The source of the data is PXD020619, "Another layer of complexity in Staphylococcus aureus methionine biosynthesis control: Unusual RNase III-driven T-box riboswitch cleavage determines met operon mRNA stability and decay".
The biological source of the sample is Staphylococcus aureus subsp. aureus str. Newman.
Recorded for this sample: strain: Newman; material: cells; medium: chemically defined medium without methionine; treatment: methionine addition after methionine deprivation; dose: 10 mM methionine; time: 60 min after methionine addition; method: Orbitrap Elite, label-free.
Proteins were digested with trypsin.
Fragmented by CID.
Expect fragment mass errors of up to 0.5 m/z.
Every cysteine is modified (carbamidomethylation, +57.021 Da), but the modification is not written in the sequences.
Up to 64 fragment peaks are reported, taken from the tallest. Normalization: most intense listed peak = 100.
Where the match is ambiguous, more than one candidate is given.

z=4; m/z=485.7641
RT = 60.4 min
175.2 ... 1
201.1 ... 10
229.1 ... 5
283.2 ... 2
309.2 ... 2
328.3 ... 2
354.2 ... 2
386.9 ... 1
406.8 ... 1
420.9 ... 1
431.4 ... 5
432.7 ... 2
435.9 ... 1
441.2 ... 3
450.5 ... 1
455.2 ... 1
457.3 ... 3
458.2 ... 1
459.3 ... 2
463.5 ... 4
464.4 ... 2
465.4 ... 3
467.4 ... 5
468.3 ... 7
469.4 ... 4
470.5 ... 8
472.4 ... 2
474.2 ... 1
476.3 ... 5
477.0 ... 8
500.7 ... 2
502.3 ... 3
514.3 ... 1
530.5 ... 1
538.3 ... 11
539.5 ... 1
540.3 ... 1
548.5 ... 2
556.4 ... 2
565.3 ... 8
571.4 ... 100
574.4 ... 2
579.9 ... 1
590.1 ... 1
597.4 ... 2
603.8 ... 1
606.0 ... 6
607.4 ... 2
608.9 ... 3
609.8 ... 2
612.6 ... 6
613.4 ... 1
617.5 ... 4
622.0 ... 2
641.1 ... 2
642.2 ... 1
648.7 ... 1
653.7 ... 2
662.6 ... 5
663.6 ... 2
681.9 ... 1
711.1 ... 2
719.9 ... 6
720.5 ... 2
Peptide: DIVLHPGAHVGAGVDAGINK
How sure: confident
PTMs: none
Precursor mass error: -0.1 ppm
Share of listed intensity explained: 56%
Bond coverage: 6 of 19
Protein: Probable endonuclease 4 (nfo, A6QHA0)
Measured neutral mass: 1939.027 Da
Annotation: 201.1 = a2 | 229.1 = b2 | 431.4 = y4 | 441.2 = b4 | 502.3 = y5 | 538.3 = y17(3+) | 565.3 = y18-18(3+) | 571.4 = y18(3+) | 617.5 = y6 | 662.6 = b14(2+) | 719.9 = b15(2+)